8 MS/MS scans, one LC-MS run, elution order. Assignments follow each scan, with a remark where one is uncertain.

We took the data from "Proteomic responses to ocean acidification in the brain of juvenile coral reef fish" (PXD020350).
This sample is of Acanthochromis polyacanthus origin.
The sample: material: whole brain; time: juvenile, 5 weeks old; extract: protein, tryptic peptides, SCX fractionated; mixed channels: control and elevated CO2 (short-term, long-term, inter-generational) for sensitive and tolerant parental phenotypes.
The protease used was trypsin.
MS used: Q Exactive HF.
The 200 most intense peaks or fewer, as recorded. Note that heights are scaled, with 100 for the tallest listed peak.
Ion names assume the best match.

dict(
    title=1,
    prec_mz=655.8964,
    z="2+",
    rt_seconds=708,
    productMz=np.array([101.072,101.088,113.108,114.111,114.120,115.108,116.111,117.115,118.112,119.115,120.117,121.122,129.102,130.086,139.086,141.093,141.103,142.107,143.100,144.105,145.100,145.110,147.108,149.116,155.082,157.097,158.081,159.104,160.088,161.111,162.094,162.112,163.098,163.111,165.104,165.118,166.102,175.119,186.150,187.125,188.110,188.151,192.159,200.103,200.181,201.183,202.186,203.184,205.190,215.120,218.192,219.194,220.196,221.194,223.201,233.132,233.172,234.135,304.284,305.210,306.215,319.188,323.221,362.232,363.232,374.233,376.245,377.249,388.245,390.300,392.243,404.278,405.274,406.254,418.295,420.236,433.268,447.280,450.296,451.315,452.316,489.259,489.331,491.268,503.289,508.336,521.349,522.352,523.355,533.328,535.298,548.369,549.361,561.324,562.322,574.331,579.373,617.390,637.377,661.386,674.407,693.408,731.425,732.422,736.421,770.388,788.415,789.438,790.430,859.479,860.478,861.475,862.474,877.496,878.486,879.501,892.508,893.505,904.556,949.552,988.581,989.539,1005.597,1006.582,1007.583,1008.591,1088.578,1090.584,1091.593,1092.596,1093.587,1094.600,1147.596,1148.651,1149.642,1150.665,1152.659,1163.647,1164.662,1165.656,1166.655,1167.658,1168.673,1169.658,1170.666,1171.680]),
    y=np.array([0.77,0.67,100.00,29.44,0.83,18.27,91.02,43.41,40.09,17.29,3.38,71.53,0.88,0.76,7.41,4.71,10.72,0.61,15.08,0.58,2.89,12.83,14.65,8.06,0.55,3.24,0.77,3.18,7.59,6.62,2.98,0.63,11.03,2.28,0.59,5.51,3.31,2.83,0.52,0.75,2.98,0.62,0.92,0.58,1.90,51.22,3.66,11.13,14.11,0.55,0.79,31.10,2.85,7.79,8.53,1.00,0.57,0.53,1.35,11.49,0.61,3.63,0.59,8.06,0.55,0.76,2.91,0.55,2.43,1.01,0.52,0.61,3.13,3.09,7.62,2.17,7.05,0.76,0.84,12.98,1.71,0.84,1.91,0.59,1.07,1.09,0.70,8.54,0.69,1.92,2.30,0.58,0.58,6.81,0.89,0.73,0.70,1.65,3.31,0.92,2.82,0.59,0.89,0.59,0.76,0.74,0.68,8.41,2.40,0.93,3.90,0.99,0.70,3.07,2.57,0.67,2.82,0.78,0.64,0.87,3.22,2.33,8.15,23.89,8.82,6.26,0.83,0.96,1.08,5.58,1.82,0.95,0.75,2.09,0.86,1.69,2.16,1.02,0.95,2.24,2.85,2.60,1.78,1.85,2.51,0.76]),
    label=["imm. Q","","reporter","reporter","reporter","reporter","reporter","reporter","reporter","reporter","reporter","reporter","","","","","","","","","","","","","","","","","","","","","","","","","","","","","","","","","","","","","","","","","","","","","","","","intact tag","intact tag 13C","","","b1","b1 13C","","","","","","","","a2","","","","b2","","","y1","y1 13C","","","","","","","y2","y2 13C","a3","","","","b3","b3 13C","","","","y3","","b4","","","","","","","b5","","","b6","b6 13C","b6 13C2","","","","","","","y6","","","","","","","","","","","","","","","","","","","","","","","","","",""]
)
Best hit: [iTRAQ8plex]-GAQIDAK[iTRAQ8plex]
Reliability: likely, 75%
Alternative assignments: other - unlikely, 25%
Precursor neutral mass: 1309.778 Da

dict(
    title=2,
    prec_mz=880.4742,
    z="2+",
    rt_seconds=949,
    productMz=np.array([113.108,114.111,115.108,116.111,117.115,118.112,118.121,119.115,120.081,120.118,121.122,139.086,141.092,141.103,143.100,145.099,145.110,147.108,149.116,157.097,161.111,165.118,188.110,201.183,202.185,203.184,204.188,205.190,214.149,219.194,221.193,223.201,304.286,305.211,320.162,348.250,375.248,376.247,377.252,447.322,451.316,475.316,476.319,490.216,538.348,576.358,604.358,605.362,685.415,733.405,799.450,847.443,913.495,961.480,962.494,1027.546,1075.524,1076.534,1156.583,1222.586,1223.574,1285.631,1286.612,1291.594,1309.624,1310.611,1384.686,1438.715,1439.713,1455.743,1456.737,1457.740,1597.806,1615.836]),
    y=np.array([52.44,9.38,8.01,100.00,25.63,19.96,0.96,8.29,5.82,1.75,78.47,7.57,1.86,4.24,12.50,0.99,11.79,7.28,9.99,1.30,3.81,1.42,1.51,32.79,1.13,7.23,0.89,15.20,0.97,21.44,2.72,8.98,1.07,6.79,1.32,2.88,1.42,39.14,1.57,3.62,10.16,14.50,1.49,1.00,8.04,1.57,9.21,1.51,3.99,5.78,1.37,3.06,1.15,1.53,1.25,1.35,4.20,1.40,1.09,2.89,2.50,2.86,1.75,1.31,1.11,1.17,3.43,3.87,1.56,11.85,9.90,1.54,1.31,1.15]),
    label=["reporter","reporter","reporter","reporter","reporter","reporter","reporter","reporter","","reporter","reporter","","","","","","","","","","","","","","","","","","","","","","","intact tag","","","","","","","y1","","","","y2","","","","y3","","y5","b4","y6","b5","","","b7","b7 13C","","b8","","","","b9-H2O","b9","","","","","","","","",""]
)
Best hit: [iTRAQ8plex]-FTM[Oxidation]FNGGFSK[iTRAQ8plex]
Reliability: unlikely, 35%
Alternative assignments: other - likely, 65%
Precursor neutral mass: 1758.934 Da

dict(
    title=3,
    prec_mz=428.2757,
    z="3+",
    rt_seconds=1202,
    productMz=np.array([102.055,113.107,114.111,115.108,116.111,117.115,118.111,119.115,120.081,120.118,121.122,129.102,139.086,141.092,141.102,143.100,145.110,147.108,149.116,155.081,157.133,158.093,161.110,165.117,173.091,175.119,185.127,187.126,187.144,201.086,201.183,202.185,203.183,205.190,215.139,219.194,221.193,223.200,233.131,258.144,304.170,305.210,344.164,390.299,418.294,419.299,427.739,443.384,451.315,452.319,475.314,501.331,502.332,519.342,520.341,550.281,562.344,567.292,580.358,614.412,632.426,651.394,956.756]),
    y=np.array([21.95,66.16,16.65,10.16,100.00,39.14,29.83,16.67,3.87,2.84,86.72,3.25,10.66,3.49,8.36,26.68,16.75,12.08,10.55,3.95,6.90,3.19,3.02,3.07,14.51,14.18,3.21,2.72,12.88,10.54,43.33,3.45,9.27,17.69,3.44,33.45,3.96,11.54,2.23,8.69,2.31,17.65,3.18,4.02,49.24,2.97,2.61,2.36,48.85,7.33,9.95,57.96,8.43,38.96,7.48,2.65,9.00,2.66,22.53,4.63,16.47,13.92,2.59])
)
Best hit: unassigned
Precursor neutral mass: 1281.805 Da

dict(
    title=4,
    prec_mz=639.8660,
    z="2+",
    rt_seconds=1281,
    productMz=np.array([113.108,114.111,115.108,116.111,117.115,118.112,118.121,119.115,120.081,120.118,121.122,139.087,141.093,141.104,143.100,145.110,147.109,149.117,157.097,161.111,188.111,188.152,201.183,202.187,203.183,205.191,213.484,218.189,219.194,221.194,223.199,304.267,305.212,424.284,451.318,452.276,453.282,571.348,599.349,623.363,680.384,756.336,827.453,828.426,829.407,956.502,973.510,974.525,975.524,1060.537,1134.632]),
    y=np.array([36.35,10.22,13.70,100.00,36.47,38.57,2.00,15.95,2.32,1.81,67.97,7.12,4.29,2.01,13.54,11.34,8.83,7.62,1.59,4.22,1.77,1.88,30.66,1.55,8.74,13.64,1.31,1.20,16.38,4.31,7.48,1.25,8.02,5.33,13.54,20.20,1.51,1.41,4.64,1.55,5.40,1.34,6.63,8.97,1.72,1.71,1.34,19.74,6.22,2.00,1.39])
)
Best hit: unassigned
Precursor neutral mass: 1277.717 Da

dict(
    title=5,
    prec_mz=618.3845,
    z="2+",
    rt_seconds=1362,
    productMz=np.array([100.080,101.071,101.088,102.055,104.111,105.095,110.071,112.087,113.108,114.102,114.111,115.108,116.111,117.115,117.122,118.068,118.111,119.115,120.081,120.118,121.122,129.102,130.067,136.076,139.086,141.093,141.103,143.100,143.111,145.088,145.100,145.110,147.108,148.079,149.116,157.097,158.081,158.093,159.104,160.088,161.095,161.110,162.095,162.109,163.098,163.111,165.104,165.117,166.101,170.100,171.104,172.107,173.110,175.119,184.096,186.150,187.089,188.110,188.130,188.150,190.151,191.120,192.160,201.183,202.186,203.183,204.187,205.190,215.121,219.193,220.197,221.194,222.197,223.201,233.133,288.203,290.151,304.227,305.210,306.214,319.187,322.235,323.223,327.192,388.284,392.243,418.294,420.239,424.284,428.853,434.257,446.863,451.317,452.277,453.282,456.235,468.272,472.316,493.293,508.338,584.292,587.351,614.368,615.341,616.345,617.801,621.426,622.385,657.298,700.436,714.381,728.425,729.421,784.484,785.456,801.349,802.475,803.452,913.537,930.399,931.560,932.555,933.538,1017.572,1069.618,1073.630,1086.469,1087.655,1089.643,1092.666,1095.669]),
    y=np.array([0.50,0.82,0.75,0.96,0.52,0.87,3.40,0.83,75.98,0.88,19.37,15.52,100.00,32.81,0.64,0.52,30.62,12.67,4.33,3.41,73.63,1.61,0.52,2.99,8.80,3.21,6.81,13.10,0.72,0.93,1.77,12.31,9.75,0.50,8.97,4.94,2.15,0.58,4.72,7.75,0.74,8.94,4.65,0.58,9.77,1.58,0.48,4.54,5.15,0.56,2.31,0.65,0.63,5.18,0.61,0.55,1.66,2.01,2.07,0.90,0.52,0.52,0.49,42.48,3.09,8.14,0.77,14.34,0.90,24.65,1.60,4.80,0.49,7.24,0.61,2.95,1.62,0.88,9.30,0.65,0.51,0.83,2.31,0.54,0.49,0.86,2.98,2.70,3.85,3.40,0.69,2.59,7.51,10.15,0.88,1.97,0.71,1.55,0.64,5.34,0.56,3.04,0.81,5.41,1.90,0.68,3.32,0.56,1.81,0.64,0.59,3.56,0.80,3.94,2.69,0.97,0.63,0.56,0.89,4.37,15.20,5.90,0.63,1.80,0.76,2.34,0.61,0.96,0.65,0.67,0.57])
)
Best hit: unknown
Precursor neutral mass: 1234.754 Da

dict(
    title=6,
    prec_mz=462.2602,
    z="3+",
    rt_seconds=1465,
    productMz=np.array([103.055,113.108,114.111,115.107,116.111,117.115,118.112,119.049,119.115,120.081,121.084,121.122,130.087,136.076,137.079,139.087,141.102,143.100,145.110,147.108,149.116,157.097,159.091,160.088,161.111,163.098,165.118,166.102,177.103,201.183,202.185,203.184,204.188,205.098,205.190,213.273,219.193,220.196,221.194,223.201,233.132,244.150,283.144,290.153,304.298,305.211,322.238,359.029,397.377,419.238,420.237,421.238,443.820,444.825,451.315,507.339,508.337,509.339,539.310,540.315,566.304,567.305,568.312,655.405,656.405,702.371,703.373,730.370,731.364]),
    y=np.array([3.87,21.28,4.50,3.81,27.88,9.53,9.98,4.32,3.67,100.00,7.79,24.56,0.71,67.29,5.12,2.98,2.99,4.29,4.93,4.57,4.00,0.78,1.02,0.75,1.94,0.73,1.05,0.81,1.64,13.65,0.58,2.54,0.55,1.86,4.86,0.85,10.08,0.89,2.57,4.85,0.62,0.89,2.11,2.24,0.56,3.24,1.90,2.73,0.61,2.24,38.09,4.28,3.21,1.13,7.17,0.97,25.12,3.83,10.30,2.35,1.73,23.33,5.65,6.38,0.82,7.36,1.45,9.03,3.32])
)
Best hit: unassigned
Precursor neutral mass: 1383.759 Da

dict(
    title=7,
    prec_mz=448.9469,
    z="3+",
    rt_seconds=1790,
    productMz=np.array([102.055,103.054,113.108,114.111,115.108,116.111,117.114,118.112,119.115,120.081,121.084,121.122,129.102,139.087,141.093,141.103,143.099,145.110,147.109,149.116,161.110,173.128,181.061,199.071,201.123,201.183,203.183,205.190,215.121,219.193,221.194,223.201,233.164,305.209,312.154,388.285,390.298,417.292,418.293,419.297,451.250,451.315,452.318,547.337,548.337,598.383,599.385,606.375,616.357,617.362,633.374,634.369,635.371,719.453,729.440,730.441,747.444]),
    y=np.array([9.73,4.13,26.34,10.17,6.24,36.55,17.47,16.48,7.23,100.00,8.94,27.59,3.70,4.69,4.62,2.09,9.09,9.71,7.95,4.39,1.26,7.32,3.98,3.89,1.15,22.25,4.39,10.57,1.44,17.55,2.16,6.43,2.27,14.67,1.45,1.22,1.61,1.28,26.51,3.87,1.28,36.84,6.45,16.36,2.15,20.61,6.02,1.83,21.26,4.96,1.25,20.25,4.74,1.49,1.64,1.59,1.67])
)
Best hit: unassigned
Precursor neutral mass: 1343.819 Da

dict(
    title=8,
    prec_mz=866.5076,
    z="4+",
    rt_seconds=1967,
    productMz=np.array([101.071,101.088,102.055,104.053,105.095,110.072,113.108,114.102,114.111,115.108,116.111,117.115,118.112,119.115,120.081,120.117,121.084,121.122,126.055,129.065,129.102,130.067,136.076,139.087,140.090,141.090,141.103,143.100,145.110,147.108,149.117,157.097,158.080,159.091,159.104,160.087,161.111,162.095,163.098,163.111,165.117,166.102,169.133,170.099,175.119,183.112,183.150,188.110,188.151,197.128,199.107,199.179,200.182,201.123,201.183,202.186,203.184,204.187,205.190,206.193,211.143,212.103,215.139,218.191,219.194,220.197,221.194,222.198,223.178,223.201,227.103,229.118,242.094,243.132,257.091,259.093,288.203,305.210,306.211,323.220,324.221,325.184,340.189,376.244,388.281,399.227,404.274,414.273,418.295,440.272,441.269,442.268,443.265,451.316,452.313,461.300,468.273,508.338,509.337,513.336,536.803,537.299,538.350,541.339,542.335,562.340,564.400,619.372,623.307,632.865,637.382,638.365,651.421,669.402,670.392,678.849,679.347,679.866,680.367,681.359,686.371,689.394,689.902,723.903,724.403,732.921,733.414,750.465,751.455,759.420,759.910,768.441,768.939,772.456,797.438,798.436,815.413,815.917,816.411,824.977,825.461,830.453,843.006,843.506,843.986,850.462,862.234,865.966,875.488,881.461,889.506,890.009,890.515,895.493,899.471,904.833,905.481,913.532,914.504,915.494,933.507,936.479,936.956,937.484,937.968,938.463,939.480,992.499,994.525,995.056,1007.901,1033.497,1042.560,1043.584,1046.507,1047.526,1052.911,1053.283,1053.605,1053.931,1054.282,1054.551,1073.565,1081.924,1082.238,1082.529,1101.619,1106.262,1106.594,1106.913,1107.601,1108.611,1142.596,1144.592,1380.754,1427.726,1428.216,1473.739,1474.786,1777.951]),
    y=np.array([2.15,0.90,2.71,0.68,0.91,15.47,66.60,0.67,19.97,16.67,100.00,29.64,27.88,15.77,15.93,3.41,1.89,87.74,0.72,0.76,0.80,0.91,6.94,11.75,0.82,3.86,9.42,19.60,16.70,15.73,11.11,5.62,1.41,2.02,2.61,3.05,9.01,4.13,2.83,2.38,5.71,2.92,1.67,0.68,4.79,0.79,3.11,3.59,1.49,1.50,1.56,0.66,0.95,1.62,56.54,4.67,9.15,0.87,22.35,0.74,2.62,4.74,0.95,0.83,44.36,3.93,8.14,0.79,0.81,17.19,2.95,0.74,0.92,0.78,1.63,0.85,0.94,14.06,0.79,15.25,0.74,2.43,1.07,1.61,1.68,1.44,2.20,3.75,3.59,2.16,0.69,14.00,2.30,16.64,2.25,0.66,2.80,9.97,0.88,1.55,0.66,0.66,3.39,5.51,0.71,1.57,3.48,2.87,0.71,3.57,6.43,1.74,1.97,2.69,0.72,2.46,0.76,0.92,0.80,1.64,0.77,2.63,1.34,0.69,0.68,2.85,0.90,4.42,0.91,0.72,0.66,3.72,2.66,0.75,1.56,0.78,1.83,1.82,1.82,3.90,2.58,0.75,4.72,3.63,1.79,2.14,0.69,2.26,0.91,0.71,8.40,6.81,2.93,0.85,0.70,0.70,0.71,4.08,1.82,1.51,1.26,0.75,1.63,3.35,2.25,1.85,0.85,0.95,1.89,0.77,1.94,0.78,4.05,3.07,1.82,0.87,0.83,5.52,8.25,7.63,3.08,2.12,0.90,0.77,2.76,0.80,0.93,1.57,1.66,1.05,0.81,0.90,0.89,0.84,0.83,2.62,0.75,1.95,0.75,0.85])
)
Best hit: no confident match
Precursor neutral mass: 3462.001 Da